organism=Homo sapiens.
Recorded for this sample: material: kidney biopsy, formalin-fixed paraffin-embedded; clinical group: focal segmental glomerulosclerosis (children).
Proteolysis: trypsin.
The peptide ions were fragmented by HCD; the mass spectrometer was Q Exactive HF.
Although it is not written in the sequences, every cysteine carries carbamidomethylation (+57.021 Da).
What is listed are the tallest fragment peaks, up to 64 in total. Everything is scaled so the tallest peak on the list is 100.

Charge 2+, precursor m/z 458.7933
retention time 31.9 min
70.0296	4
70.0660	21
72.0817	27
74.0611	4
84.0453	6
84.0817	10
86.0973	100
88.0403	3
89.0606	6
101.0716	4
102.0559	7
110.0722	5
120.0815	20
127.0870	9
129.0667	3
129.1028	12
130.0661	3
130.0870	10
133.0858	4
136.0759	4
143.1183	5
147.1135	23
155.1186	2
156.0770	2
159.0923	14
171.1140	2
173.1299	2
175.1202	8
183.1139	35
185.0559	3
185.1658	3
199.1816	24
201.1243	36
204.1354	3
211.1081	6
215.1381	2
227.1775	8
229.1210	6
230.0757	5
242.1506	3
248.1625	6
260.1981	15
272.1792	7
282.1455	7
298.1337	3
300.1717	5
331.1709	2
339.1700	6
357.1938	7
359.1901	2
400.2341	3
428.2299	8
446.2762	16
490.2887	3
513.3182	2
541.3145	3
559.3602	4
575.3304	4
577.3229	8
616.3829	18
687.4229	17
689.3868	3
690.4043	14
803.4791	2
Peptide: LLLSLETK
Estimated confidence: 0.95
Could also be: LLLTTDLK (confidence 0.05)
Modified residues: none
Monoisotopic mass: 915.5641 Da
Precursor mass error: +8.7 ppm
Intensity explained: 39%
Bonds covered: 6 of 7
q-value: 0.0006
Protein match: Dysferlin (DYSF, O75923)
Position in protein: 556-563
Precursor neutral mass: 915.572 Da
Annotated peaks (best match): L/I immonium at 86.10, a2 at 199.18, y1 at 147.11, y6 at 690.40, y1-H2O at 129.10, y1-NH3 at 130.09, K-NH3 immonium at 84.08, b2 at 227.18, y5 at 577.32, E immonium at 102.06, E-H2O immonium at 84.05, y2 at 248.16, T immonium at 74.06, y4 at 490.29, y7 at 803.48, y3-H2O at 359.19